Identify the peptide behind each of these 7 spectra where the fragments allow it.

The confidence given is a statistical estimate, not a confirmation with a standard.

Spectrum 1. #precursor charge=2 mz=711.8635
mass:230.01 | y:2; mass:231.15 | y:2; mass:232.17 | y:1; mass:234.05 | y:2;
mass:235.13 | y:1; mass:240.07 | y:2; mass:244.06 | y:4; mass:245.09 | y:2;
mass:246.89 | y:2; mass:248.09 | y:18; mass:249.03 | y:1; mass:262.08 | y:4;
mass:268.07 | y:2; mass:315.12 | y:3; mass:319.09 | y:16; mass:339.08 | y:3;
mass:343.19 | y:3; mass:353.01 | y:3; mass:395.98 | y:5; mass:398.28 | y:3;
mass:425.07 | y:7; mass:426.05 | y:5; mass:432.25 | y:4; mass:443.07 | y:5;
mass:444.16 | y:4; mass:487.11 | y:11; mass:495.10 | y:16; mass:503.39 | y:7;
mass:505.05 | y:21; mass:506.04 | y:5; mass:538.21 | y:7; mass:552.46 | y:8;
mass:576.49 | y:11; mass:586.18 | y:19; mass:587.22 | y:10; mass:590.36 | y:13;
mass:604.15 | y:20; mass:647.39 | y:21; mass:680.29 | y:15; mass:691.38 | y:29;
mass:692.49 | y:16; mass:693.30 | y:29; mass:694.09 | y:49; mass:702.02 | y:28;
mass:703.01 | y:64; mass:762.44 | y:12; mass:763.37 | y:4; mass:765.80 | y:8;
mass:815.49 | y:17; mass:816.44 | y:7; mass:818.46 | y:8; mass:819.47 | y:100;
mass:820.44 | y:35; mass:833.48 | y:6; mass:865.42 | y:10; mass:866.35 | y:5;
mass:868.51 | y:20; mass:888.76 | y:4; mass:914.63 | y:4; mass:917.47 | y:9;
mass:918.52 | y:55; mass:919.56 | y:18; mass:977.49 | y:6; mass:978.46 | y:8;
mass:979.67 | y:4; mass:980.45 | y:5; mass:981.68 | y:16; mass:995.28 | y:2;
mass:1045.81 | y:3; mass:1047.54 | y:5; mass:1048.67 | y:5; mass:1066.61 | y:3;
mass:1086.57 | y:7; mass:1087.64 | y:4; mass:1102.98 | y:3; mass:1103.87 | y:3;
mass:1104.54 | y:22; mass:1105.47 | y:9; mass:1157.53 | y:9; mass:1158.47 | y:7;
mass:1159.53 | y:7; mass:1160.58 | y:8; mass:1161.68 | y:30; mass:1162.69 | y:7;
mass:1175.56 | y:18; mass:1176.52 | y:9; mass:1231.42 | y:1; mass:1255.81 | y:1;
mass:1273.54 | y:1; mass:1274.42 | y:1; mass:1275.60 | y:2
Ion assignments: 248.09 = y_2, 432.25 = y_4, 503.39 = y_5, 590.36 = y_6, 691.38 = y_7, 762.44 = y_8, 819.47 = y_9, 918.52 = y_10, 1047.54 = y_11, 1161.68 = y_13, 262.08 = b_2, 505.05 = b_5, 604.15 = b_6, 833.48 = b_9, 1175.56 = b_13, 244.06 = b_2-H2O, 487.11 = b_5-H2O, 586.18 = b_6-H2O, 1157.53 = b_13-H2O, 234.05 = a_2, 319.09 = b_3 or y_3, 1104.54 = y_12 or b_12, 703.01 = precursor-H2O++, 506.04 = b_5 isotope, 692.49 = y_7 isotope, 763.37 = y_8 isotope, 820.44 = y_9 isotope, 919.56 = y_10 isotope, 1158.47 = b_13-H2O isotope, 1162.69 = y_13 isotope, 1176.52 = b_13 isotope
First choice: C[Carbamidomethyl]TGGEVGATSALAPK[Label:2H(4)]
Estimated confidence: very strong, 99%
Mods: carbamidomethylation on C1 and a SILAC label on K15
Chemical formula: C58H95[2H]4N17O22S
Calculated mass: 1421.7122 Da
Organism: Homo sapiens
Residues the ladder does not order: C1-T2, L12-A13, P14-K15

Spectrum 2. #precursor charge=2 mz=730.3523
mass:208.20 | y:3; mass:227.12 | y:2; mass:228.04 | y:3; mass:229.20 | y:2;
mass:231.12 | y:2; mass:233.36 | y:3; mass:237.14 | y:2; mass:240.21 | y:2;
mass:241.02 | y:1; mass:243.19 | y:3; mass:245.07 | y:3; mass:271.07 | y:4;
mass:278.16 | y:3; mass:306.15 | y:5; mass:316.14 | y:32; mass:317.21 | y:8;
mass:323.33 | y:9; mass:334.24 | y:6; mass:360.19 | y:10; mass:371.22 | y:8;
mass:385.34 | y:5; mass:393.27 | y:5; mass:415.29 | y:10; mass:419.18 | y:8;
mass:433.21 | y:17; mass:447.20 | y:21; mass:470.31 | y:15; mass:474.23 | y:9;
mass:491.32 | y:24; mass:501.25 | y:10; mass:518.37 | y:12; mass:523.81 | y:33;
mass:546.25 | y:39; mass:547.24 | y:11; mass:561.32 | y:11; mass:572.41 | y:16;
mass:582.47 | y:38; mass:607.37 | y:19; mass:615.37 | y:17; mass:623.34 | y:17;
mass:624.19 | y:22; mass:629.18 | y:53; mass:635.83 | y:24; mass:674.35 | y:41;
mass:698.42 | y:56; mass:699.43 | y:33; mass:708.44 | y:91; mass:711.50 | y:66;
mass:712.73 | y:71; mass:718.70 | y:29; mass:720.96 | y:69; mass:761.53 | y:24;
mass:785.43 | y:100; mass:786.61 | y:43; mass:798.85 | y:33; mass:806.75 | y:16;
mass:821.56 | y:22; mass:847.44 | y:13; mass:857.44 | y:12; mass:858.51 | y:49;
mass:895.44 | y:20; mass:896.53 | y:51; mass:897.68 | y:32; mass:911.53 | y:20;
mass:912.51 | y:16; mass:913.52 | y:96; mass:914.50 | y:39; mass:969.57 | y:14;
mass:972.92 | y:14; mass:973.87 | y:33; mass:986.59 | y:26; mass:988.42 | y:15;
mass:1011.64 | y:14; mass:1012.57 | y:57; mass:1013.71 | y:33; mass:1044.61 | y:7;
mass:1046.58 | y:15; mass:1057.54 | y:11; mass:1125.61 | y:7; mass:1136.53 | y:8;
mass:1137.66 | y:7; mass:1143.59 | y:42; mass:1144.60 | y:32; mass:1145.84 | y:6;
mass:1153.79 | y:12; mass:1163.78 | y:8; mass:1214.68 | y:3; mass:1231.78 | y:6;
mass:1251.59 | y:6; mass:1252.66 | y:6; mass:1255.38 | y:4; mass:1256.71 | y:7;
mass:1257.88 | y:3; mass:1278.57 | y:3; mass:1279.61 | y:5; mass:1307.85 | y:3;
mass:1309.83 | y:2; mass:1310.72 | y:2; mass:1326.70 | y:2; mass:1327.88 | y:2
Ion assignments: 491.32 = y_3, 711.50 = y_5, 858.51 = y_6, 986.59 = y_7, 1057.54 = y_8, 1144.60 = y_9, 1231.78 = y_10, 316.14 = b_3, 474.23 = b_5, 969.57 = b_9, 1279.61 = b_11, 1214.68 = y_10-NH3, 385.34 = b_4-H2O, 1251.59 = a_11
First choice: LDSSAQFGYYFR[Label:13C(6)]
Estimated confidence: very strong, 99%
Mods: a heavy SILAC label on R12
Chemical formula: C62[13C]6H92N16O20
Calculated mass: 1458.6875 Da
Organism: Homo sapiens
Residues the ladder does not order: L1-D2, G8-Y9, Y10-F11

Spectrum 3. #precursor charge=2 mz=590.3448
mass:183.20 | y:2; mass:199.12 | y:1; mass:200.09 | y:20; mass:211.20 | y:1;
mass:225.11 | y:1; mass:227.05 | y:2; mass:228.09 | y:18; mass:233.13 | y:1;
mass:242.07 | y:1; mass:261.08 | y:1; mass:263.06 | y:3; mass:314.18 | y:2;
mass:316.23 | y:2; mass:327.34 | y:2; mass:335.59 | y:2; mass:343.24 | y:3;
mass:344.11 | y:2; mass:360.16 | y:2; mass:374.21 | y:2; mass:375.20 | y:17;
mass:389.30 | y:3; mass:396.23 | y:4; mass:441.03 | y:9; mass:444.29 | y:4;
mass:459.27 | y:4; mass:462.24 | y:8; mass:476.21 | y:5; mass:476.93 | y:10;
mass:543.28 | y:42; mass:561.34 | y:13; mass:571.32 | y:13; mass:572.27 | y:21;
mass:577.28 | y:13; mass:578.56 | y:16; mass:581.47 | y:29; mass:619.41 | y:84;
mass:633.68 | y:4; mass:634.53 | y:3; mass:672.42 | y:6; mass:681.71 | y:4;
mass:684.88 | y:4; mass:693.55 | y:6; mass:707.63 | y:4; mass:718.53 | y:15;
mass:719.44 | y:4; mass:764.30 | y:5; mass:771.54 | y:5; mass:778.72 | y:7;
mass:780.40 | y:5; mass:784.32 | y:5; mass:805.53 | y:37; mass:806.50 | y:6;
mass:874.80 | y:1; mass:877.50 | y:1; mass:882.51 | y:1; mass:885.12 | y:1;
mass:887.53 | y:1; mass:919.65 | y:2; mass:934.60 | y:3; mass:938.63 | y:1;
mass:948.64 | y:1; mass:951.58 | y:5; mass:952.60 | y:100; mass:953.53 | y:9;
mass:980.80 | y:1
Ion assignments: 619.41 = y_5, 718.53 = y_6, 805.53 = y_7, 952.60 = y_8, 476.93 = y_8++, 228.09 = b_2, 375.20 = b_3, 462.24 = b_4, 561.34 = b_5, 934.60 = y_8-H2O, 444.29 = b_4-H2O, 543.28 = b_5-H2O, 200.09 = a_2, 581.47 = precursor-H2O++, 719.44 = y_6 isotope, 806.50 = y_7 isotope, 953.53 = y_8 isotope
First choice: NIFSVPEIVR[Label:13C(6)]
Estimated confidence: moderate, 80%

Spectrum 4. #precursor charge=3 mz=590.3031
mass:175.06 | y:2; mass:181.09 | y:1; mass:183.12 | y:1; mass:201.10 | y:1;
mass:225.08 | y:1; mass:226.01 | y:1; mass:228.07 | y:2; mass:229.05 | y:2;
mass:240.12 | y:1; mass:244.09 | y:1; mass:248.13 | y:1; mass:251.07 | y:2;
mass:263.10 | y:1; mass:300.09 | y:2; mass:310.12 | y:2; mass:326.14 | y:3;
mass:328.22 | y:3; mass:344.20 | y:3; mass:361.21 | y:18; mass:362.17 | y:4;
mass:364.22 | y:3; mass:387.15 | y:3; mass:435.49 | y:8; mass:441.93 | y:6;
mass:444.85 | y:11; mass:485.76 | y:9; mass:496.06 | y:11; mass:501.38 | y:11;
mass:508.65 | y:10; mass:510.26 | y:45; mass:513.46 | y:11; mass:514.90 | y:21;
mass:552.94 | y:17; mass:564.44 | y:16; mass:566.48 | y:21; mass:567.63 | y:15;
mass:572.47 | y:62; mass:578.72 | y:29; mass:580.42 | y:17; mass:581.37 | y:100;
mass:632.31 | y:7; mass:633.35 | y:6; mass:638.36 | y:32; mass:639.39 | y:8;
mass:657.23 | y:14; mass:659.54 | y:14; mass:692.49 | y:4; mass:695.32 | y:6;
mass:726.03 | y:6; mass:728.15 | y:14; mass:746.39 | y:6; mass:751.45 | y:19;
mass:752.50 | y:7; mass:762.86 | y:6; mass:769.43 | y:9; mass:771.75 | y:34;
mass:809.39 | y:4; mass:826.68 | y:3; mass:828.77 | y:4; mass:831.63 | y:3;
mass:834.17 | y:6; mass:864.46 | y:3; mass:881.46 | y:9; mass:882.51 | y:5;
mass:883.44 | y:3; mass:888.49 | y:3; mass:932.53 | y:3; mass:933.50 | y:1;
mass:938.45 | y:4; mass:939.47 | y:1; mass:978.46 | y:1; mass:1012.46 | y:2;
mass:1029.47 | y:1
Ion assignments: 581.37 = y_5, 638.36 = y_6, 751.45 = y_7, 888.49 = y_8, 444.85 = y_8++, 659.54 = y_12++, 728.15 = y_13++, 485.76 = y_13+++, 771.75 = y_14++, 514.90 = y_14+++, 552.94 = y_15+++, 228.07 = b_2, 881.46 = b_8, 566.48 = b_10++, 564.44 = y_5-NH3, 864.46 = b_8-NH3, 639.39 = y_6 isotope, 752.50 = y_7 isotope, 882.51 = b_8 isotope
First choice: LNSHMNALHLGSQANR[Label:13C(6)]
Estimated confidence: very strong, 99%
Mods: a heavy SILAC label on R16
Chemical formula: C66[13C]6H119N27O23S
Calculated mass: 1767.8894 Da
Organism: Homo sapiens
Residues the ladder does not order: M5-L8, S12-R16

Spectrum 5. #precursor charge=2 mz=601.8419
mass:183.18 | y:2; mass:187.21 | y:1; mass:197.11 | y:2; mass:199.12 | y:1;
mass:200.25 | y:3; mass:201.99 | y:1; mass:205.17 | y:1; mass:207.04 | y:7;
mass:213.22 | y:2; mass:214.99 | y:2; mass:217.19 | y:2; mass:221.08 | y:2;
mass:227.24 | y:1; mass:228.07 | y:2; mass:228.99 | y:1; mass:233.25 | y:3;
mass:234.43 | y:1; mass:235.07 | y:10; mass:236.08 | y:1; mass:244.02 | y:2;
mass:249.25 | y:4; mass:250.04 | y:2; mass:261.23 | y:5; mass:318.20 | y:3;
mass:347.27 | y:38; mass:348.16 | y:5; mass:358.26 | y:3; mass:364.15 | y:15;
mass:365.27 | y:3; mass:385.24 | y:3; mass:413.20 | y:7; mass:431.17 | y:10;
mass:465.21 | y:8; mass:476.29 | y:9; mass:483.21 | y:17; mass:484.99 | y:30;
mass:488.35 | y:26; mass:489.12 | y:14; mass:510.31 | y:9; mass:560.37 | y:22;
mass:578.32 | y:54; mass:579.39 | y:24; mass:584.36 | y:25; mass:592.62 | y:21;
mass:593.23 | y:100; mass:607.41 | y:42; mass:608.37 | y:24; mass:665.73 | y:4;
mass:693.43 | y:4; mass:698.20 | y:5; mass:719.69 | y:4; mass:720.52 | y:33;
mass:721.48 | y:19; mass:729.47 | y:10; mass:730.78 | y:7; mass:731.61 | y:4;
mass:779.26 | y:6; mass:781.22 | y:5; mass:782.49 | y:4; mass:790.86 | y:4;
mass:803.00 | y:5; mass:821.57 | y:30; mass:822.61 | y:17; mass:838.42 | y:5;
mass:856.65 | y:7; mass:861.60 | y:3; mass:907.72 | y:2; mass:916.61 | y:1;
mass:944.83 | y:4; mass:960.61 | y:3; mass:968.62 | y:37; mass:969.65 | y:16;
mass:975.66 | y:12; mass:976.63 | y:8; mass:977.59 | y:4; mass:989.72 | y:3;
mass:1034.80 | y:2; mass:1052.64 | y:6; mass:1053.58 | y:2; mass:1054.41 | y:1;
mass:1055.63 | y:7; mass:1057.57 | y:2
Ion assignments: 347.27 = y_3, 510.31 = y_4, 607.41 = y_5, 720.52 = y_6, 821.57 = y_7, 968.62 = y_8, 484.99 = y_8++, 1055.63 = y_9, 235.07 = b_2, 483.21 = b_4, 693.43 = b_6, 1052.64 = b_9, 233.25 = y_2-NH3, 364.15 = b_3-H2O, 465.21 = b_4-H2O, 578.32 = b_5-H2O, 838.42 = b_7-H2O, 207.04 = a_2, 593.23 = precursor-H2O++, 365.27 = b_3-H2O isotope, 579.39 = b_5-H2O isotope, 721.48 = y_6 isotope, 822.61 = y_7 isotope, 969.65 = y_8 isotope, 1053.58 = b_9 isotope
First choice: FSFTLPYPVK[Label:2H(4)]
Estimated confidence: very strong, 99%
Mods: a SILAC label on K10
Chemical formula: C61H83[2H]4N11O14
Calculated mass: 1201.6685 Da
Organism: Homo sapiens
Residues the ladder does not order: P8-V9

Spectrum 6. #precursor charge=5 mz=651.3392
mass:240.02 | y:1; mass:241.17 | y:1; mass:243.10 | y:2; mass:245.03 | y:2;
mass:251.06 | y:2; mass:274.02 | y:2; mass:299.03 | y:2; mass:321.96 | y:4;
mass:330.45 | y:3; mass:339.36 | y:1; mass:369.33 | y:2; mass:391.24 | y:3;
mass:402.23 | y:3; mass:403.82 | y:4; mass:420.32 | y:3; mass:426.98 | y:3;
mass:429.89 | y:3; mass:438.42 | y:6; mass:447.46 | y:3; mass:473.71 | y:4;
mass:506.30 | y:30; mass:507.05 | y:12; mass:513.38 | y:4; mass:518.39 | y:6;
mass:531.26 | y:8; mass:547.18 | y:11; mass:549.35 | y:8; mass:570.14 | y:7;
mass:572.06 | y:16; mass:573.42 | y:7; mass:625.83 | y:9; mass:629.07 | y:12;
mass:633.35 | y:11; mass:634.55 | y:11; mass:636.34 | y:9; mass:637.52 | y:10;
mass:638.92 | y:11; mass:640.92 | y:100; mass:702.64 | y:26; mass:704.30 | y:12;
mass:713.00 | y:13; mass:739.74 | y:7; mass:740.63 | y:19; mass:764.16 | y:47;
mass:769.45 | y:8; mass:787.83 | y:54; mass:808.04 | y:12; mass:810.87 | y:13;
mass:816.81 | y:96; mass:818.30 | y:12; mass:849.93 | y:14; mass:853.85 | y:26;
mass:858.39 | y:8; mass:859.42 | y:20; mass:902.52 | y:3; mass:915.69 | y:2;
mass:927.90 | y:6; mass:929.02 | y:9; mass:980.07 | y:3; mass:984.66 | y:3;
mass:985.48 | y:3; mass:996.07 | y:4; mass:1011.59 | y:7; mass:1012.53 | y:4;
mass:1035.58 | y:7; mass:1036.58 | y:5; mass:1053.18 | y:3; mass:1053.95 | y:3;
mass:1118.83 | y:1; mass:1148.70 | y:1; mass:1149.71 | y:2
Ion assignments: 438.42 = y_4, 713.00 = y_12++, 769.45 = y_13++, 547.18 = y_14+++, 927.90 = y_16++, 984.66 = y_17++, 1053.18 = y_18++, 702.64 = y_18+++, 764.16 = y_20+++, 787.83 = y_21+++, 816.81 = y_22+++, 859.42 = y_23+++, 549.35 = b_4, 403.82 = b_6++, 808.04 = b_14++, 858.39 = b_15++, 818.30 = b_21+++, 636.34 = y_6-H2O, 402.23 = b_3-H2O, 531.26 = b_4-H2O
First choice: ER[Label:13C(6)]QEEQSAAIHISETLEQK[Label:2H(4)]PHFESSTVK[Label:2H(4)]
Estimated confidence: very strong, 99%
Mods: a heavy SILAC label on R2, a SILAC label on K19 and a SILAC label on K28
Chemical formula: C132[13C]6H212[2H]8N40O50
Calculated mass: 3251.6605 Da
Organism: Homo sapiens
Residues the ladder does not order: E1-E4, A9-I10, S13-E14, E17-H21, F22-S24, S25-K28

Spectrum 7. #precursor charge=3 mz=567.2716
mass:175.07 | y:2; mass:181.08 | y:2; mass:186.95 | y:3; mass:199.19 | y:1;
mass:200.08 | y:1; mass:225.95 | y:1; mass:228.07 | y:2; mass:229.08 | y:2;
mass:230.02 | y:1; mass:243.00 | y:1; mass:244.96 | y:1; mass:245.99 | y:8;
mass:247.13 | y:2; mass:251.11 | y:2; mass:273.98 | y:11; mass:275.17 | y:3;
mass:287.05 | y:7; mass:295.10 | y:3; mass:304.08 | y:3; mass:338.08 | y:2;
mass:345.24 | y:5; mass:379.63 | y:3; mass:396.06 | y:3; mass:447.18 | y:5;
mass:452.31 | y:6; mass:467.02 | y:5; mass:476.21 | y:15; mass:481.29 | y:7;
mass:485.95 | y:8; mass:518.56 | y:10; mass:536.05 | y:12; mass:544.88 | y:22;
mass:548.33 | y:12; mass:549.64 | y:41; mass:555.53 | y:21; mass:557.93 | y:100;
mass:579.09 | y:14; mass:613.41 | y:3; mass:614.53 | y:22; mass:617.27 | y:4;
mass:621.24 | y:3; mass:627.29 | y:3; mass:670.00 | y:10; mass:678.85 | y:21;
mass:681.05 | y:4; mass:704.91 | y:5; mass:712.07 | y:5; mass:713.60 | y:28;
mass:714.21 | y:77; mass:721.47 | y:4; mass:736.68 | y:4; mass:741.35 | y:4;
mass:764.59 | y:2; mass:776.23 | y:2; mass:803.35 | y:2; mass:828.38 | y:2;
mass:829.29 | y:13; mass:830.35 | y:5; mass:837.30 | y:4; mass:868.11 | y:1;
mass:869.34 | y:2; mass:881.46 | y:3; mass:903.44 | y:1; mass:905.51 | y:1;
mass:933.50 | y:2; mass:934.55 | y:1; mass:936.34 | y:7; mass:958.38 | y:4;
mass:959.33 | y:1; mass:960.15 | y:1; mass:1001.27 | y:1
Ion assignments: 181.08 = y_1, 295.10 = y_3, 485.95 = y_10++, 579.09 = y_12++, 614.53 = y_13++, 714.21 = y_15++, 273.98 = b_2, 345.24 = b_3, 617.27 = b_12++
First choice: SWAQASVTHGAHGDGGR[Label:13C(6)]
Estimated confidence: very strong, 99%
Mods: a heavy SILAC label on R17
Chemical formula: C64[13C]6H104N26O24
Calculated mass: 1698.7918 Da
Organism: Homo sapiens
Residues the ladder does not order: S1-W2, S6-V7, T8-H12, G13-D14

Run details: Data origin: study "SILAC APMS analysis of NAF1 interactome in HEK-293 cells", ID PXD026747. Organism(s): Homo sapiens. The protein sample was treated with trypsin for digestion. Spectra from LTQ Orbitrap Elite. The fragment scans are low resolution (about ±0.5 m/z).